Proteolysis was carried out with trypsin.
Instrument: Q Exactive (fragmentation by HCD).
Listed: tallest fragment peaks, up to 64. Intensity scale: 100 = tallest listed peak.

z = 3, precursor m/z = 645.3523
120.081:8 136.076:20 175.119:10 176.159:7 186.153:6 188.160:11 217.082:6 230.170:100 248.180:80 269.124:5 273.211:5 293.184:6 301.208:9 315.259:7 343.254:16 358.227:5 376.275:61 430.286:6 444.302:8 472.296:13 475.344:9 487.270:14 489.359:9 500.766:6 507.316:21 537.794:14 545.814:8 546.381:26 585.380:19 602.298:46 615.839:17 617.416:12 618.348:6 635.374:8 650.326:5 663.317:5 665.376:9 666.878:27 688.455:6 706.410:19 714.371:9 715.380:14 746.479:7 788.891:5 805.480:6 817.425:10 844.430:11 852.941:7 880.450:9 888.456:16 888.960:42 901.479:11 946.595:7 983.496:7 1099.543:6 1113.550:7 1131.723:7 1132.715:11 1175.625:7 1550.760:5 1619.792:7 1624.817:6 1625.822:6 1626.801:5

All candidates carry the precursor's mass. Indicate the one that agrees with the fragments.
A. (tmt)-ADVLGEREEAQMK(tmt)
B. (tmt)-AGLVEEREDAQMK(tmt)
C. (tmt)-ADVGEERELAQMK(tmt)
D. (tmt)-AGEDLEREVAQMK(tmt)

D

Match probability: 0.99
Fragment assignments: 230.170: intact tag, 273.211: a_1, 301.208: b_1, 358.227: b_2, 376.275: y_1, 487.270: b_3, 500.766: b_7^2, 507.316: y_2, 545.814: y_7^2, 602.298: b_4, 618.348: y_3-NH3, 635.374: y_3, 666.878: y_9^2, 706.410: y_4, 714.371: b_11^2, 715.380: b_5, 805.480: y_5, 817.425: y_12^2, 844.430: b_6, 983.496: b_7-NH3